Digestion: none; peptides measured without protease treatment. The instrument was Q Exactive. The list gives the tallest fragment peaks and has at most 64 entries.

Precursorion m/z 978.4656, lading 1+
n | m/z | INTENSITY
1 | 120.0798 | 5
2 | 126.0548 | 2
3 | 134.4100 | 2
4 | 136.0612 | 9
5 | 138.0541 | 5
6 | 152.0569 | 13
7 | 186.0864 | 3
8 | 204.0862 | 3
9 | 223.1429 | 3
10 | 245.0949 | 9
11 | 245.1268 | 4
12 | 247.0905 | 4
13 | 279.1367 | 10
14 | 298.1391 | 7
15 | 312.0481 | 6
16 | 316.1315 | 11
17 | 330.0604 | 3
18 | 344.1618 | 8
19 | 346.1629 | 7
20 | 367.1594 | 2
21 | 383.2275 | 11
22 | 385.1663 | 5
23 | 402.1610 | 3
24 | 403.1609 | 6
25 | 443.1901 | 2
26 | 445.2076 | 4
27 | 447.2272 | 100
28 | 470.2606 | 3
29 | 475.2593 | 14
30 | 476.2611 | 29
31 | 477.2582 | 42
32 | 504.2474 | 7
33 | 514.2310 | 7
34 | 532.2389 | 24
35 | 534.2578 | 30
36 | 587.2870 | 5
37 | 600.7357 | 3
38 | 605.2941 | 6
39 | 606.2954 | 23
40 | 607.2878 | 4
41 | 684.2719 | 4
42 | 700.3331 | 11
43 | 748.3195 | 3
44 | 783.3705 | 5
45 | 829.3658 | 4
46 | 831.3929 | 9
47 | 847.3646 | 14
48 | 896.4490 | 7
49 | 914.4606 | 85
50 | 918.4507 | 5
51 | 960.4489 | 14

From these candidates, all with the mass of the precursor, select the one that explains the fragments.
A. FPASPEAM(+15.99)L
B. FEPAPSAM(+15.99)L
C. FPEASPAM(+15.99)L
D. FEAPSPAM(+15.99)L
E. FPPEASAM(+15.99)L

C; FPEASPAM(+15.99)L.

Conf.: confident
Matched peaks:
- y2, 279.1367
- y4, 447.2272
- y5, 534.2578
- y6, 605.2941
- y8, 831.3929
- b2, 245.1268
- b4, 445.2076
- b5, 532.2389
- b7, 700.3331
- b8, 847.3646
- y4-CH4SO, 383.2275
- y5-CH4SO, 470.2606
- y6-H2O, 587.2870
- b5-H2O, 514.2310
- b8-CH4SO, 783.3705
- a5, 504.2474
- precursor-CH4SO, 914.4606
- precursor-H2O, 960.4489
- int(PEA), 298.1391
- int(PAM(+15.99)), 316.1315
- int(SPAM(+15.99)), 403.1609
- imm. F, 120.0798